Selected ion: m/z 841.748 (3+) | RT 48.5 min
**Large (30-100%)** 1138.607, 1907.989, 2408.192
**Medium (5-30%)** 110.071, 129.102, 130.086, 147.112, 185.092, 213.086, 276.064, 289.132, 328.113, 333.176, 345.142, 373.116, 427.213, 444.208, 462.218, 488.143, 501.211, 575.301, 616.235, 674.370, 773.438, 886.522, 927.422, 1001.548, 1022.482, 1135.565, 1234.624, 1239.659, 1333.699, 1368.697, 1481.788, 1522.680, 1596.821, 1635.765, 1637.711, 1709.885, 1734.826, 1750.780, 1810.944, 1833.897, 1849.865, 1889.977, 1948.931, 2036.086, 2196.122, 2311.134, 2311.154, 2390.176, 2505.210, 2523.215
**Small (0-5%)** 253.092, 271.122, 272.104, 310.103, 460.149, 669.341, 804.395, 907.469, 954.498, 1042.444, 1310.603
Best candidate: DPDC(+57.02)KPTIDLETHDIVVIEGEK - very high
Modifications: carbamidomethylation on C4
Formula: C108H175N27O40S
Species: Mus musculus
Fragment ions:
- immonium H, 110.071
- y1-H2O+, 129.102
- y1-NH3+, 130.086
- y1+, 147.112
- a2+, 185.092
- b2+, 213.086
- int(HD), 253.092
- int(DC(+57.02)), 276.064
- int(C(+57.02)K), 289.132
- b3-H2O+, 310.103
- b3+, 328.113
- y3+, 333.176
- int(PDC(+57.02)), 373.116
- y4-H2O+, 444.208
- a4+, 460.149
- y4+, 462.218
- b4+, 488.143
- int(PDC(+57.02)K), 501.211
- y5+, 575.301
- b5+, 616.235
- int(PTIDLE), 669.341
- y6+, 674.370
- y7+, 773.438
- y8+, 886.522
- b8+, 927.422
- y17++, 954.498
- y9+, 1001.548
- b9+, 1042.444
- y10+, 1138.607
- y11+, 1239.659
- y12+, 1368.697
- y13+, 1481.788
- b13+, 1522.680
- y14+, 1596.821
- b14+, 1637.711
- y15+, 1709.885
- b15+, 1750.780
- y16+, 1810.944
- b16+, 1849.865
- y17-H2O+, 1889.977
- y17+, 1907.989
- b17+, 1948.931
- y18+, 2036.086
- y19+, 2196.122
- y20+, 2311.154
- y21-H2O+, 2390.176
- y21+, 2408.192
- prec+, 2523.215

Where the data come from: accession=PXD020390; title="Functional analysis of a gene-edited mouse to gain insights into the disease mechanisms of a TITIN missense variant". Species sampled: Mus musculus. Heart proteins fractionated into myofilament and cytoplasmic fractions; digestion on S-Trap 96-well plates following the manufacturer's protocol; LC-MS/MS on a Q Exactive. Sample conditions: material: heart. The protease used was trypsin. Instrument: Q Exactive.